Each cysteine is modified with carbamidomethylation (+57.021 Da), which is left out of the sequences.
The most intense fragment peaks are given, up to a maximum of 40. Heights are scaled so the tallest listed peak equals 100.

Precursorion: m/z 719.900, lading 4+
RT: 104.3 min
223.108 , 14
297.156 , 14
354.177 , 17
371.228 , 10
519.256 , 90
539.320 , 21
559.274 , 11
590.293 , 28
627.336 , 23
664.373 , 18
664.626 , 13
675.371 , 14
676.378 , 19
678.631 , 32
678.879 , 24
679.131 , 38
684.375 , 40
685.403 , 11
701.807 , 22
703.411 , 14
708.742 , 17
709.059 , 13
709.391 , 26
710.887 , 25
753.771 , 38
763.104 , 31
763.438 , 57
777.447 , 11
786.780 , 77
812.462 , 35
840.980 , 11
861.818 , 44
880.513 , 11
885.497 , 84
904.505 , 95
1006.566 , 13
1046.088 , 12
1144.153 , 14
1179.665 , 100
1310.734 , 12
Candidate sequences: {"LLADVVVTELKEIEAGAKPNPVAPGAAGF": 0.90}
Formula: C131H214N32O40
Calculated monoisotopic mass: 2875.5695 Da
Explained intensity: 63%
Cleavages seen: 8 of 28
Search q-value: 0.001
Observed mass: 2875.571 Da
Stretches of unproven order: L1-A15, A17-N20, P21-V22, P24-A26
Peak assignments: 223.108 y2, 297.156 internal-APGA, 354.177 internal-PGAAG, 371.228 internal-ELK, 519.256 y6, 590.293 y7, 627.336 y14(2+), 763.104 b22(3+), 763.438 b22(3+) M+1, 786.780 b23(3+), 812.462 b15(2+), 840.980 b16(2+), 861.818 b26(3+), 885.497 b27(3+), 904.505 b28(3+), 1046.088 b20(2+), 1144.153 b22(2+), 1179.665 b23(2+)

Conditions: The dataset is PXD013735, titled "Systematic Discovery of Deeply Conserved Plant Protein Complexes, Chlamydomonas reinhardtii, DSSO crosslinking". Material from Chlamydomonas reinhardtii was analysed. Sample details: run type: fraction series; strain: UTEX 90; material: whole-cell native extract; treatment: DSSO crosslinking (0.5 mM, 1 hour); extract: size exclusion chromatography fraction of native extract; fraction: SEC fraction 14. Enzyme used for proteolysis: chymotrypsin. Measured on Orbitrap Fusion Lumos (CID).